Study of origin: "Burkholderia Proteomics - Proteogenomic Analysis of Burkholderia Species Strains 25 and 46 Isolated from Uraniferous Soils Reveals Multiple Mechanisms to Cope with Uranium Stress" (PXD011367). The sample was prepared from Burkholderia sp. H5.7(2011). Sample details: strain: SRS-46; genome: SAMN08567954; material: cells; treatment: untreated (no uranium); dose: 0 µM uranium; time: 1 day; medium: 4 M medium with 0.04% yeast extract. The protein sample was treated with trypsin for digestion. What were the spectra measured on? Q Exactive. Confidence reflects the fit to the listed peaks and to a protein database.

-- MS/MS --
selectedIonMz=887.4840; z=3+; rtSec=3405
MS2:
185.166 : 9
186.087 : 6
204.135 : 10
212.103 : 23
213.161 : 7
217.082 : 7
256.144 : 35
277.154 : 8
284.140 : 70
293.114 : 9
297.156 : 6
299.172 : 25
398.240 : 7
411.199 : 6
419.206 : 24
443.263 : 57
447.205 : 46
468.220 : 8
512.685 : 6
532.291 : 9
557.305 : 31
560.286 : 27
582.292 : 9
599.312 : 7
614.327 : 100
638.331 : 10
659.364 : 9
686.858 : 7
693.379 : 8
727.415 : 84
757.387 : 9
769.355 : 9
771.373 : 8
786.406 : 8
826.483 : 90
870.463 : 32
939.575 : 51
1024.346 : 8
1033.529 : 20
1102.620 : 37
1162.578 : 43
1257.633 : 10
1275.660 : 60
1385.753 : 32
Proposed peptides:
#1 IGQVSGGSALYELPWYIVIGNPAAGK - almost certain
Molecular formula: C124H190N30O35; Share of listed intensity explained: 89%; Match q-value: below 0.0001; Neutral mass: 2659.430 Da; Order not fixed by the main ion series: I1-Q3, S5-G7, S8-A9, P14-W15, P22-A24, G25-K26
Peaks accounted for:
| m/z | ion |
|---|---|
| 614.327 | y7+ |
| 826.483 | y9+ |
| 727.415 | y8+ |
| 284.140 | PW internal |
| 1275.660 | b13+ |
| 443.263 | y5+ |
| 939.575 | y10+ |
| 447.205 | PWY internal |
| 1162.578 | b12+ |
| 1102.620 | y11+ |
| 256.144 | PW-CO internal |
| 870.463 | b10+ |
| 1385.753 | y13+ |
| 557.305 | y6+ |
| 560.286 | LPWY internal |
| 299.172 | b3+ |
| 212.103 | NP internal |
| 1033.529 | b11+ |
| 204.135 | y2+ |
| 1257.633 | b13-H2O+ |
| 293.114 | YE internal |
| 185.166 | IV-CO internal |
| 582.292 | b7-NH3+ |
| 757.387 | b9+ |
| 277.154 | LY internal |
| 693.379 | y13++ |
| 599.312 | b7+ |
| 213.161 | IV internal |
| 398.240 | b4+ |
| 297.156 | PAAG internal |
| 186.087 | GQ internal |